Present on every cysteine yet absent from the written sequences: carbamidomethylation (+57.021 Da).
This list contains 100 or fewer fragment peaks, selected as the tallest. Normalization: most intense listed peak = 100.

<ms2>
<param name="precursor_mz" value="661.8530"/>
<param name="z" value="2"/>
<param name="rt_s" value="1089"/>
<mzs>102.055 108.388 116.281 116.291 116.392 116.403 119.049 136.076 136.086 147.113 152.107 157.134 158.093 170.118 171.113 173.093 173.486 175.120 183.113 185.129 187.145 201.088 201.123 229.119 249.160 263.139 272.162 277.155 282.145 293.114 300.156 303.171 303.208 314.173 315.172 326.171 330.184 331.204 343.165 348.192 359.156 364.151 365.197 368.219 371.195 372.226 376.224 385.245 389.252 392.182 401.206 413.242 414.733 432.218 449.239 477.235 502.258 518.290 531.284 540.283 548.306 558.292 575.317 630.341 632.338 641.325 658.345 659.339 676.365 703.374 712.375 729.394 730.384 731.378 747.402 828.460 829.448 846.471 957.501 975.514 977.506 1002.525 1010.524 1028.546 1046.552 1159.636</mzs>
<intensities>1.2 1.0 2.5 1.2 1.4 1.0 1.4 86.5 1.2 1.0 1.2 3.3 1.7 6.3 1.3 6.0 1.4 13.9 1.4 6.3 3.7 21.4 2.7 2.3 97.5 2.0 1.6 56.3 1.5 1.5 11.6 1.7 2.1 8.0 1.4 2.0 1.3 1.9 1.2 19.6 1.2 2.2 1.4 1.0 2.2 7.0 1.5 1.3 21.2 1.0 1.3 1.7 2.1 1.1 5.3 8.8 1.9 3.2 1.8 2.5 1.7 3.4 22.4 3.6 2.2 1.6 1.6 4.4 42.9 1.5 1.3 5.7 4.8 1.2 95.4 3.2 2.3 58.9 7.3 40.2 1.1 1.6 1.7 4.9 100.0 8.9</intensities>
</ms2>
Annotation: y1+ +R 175.120; y2+ +K[+86.0368] 389.252; y3+ +E 518.290; y4+ +G 575.317; y5+ +T 676.365; y6+ +A 747.402; y7+ +V 846.471; y8+ +E 975.514; y9+ +A 1046.552; y10+ +L 1159.636; b2+ +YL 277.155; b3+ +A 348.192; b4+ +E 477.235; y1-NH3+ 158.093; y2-NH3+ 372.226; y5-NH3+ 659.339; y6-H2O+ 729.394; y6-H2O++ 365.197; y7-H2O+ 828.460; y7-NH3+ 829.448; y7-H2O++ 414.733; y8-H2O+ 957.501; y9-H2O+ 1028.546; b3-H2O+ 330.184; b5-H2O+ 558.292; b7-H2O+ 730.384; a2+ 249.160; a4+ 449.239; internal LA-CO 157.134; internal VA 171.113; internal AT 173.093; internal LA 185.129; internal AE 201.088; internal EV-CO 201.123; internal EV 229.119; internal VAT 272.162; internal AEV-H2O 282.145; internal AEV 300.156; internal LAE 314.173; internal ATGE 359.156; internal AEVA 371.195; internal GEK[+86.0368] 401.206; internal LAEV 413.242; imm. E 102.055; imm. Y 136.076
Best candidate: YLAEVATGEK[+86.0368]R
Est. probability: 90%
Other possibilities: none
PTMs: hydroxyisobutyrylation on K10
Formula: C58H95N15O20
Error: +2.8 ppm
Bond coverage: 10 of 10
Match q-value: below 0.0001
Protein's organism: Mus musculus
Order taken from the database: none

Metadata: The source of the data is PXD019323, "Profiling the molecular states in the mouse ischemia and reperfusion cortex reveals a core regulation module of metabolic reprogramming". Derived from Mus musculus. The proteins underwent trypsin digestion. Fragmentation by HCD; spectra measured on Q Exactive Plus.